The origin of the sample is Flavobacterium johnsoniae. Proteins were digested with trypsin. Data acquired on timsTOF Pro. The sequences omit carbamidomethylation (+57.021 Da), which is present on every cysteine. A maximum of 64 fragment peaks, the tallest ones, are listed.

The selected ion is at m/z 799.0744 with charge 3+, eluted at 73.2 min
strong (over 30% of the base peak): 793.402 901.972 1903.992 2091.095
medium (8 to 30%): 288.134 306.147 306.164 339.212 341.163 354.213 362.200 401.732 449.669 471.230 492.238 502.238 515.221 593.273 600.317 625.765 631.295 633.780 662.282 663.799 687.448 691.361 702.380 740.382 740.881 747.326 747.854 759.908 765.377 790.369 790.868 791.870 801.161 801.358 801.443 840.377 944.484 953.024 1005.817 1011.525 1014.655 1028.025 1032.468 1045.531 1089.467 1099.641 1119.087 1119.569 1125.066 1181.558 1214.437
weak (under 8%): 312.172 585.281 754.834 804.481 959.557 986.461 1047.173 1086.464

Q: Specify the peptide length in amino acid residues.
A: 22 residues.

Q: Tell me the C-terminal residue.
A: The residue is lysine (K).

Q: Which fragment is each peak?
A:
362.200 → y3
687.448 → y6
401.732 → y7++
702.380 → y13++
759.908 → y14++
901.972 → y17++
1903.992 → y18
1045.531 → y19++
1119.087 → y20++
306.147 → b3
593.273 → b5
747.854 → b14++
1125.066 → b21++
288.134 → b3-H2O
793.402 → prec-NH3+++

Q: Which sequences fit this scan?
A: ASFWTNGIDSETKGVDLVISQK, 99%